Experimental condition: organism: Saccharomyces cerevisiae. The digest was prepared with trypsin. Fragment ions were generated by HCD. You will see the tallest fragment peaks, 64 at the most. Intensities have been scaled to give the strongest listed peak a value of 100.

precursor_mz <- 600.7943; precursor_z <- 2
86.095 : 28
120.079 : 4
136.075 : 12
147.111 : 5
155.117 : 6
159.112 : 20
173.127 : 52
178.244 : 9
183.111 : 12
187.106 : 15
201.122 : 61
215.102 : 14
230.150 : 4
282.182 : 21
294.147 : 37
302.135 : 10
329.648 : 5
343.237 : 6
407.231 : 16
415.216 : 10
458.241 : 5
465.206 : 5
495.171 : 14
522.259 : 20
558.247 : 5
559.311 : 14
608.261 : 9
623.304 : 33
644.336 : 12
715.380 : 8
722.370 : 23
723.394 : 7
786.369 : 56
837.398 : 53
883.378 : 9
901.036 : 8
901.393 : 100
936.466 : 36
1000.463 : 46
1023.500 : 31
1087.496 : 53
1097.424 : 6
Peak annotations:
147.11 → y1+ +K
294.15 → y2+ +M(ox)
407.23 → y3+ +I
522.26 → y4+ +D
623.30 → y5+ +T
786.37 → y6+ +Y
901.39 → y7+ +D
1000.46 → y8+ +V
1087.50 → y9+ +S
201.12 → b2+ +LS
415.22 → b4+ +VD
230.15 → y2-CH4SO+
559.31 → y5-CH4SO+
722.37 → y6-CH4SO+
837.40 → y7-CH4SO+
883.38 → y7-H2O+
936.47 → y8-CH4SO+
1023.50 → y9-CH4SO+
183.11 → b2-H2O+
282.18 → b3-H2O+
173.13 → a2+
159.11 → internal SV-CO
187.11 → internal SV
215.10 → internal VD
302.14 → internal SVD
495.17 → internal DYTD
86.10 → immonium L/I
136.08 → immonium Y
Call: LSVDYTDIM(ox)K
Match confidence: confident
Formula: C52H85N11O19S; Calculated mass: 1199.5744 Da; Precursor error: -0.3 ppm; Explained intensity: 89%; Neutral mass: 1199.574 Da; Termini: one end was not made by the enzyme; Residues whose order the peaks leave open: none